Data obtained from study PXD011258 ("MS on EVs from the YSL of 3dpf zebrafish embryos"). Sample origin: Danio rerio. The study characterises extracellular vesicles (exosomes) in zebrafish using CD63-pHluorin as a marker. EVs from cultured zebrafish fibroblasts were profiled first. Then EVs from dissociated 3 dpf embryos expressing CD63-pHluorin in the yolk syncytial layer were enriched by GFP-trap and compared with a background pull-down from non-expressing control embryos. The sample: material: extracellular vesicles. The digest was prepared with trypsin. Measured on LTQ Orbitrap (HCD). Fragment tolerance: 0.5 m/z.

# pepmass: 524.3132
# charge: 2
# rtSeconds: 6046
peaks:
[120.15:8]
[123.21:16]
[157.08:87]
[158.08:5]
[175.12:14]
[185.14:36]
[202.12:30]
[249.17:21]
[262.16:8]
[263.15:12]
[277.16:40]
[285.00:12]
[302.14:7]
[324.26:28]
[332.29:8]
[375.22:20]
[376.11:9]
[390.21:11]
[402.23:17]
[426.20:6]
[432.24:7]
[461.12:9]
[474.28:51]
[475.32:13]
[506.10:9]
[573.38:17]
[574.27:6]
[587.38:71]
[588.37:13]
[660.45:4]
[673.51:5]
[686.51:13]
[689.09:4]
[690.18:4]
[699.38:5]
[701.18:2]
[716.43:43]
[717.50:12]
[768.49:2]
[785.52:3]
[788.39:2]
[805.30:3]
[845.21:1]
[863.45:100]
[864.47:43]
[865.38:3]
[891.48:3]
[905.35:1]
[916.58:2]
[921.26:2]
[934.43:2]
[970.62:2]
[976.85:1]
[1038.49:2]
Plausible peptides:
1. AIFEIVLSR: 0.99
Monoisotopic mass: 1046.6124 Da
Precursor mass error: -0.6 ppm
Intensity explained: 66%
Backbone bonds with an ion: 7 of 8
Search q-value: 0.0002
Protein: Activating signal cointegrator 1 complex subunit 3 (snrnp200, B0S754)
Position in protein: 1091-1099
Organism: Danio rerio
Peak labels: immonium F at 120.15 | a(2)+ at 157.08 | y(1)+ at 175.12 | b(2)+ at 185.14 | y(2)+ at 262.16 | b(3)+ at 332.29 | y(3)+ at 375.22 | y(7)++ at 432.24 | b(4)+ at 461.12 | y(4)+ at 474.28 | y(4)+ M+1 at 475.32 | b(5)+ at 574.27 | y(5)+ at 587.38 | y(5)+ M+1 at 588.37 | b(6)+ at 673.51 | y(6)-NH3+ at 699.38 | y(6)+ at 716.43 | y(6)+ M+1 at 717.50 | b(7)-H2O+ at 768.49 | y(7)+ at 863.45 | y(7)+ M+1 at 864.47